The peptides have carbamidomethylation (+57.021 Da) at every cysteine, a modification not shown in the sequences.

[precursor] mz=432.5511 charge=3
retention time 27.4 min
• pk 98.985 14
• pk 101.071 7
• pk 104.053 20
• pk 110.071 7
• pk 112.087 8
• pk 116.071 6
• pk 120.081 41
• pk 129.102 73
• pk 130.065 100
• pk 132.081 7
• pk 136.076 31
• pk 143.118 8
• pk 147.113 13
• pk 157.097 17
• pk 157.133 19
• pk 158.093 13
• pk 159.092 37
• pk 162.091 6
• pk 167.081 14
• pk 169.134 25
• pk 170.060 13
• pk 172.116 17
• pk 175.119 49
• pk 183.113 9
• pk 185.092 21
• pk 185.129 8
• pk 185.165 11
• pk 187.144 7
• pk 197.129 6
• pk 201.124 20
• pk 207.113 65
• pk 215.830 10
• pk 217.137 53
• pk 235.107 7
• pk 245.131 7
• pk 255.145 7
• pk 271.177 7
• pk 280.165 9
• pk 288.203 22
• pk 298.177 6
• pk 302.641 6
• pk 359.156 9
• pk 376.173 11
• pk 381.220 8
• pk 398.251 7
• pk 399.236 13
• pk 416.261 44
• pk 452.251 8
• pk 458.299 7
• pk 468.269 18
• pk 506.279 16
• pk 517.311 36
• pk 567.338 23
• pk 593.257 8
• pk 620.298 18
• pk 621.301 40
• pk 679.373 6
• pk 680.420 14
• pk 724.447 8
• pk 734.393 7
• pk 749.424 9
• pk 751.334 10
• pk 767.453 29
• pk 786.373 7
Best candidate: SFKDDWTQIR (99%)
PTMs: none
Molecular formula: C58H86N16O18
Monoisotopic mass: 1294.6306 Da
Bond coverage: 6 of 9
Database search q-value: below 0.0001
Residues whose order the peaks leave open: S1-F2, K3-D5
Identified fragments: y1 = 175.119 | y2 = 288.203 | y3 = 416.261 | y4 = 517.311 | b2 = 235.107 | b5 = 593.257 | y1-NH3 = 158.093 | y2-NH3 = 271.177 | y3-H2O = 398.251 | y3-NH3 = 399.236 | a2 = 207.113 | internal KDD = 359.156 | imm. Q = 101.071 | imm. R-NH3 = 112.087 | imm. F = 120.081 | imm. W = 159.092

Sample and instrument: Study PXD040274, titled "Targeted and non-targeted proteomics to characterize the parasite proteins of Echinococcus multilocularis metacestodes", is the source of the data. The sample was prepared from Echinococcus multilocularis. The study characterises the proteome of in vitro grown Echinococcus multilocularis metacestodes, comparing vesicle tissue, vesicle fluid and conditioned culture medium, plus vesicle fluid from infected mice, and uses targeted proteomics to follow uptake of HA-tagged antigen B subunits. Sample details: material: metacestode vesicle tissue; method: nanoLC C18, Q Exactive, data-dependent label-free. Enzyme: trypsin. Spectra were acquired by HCD fragmentation.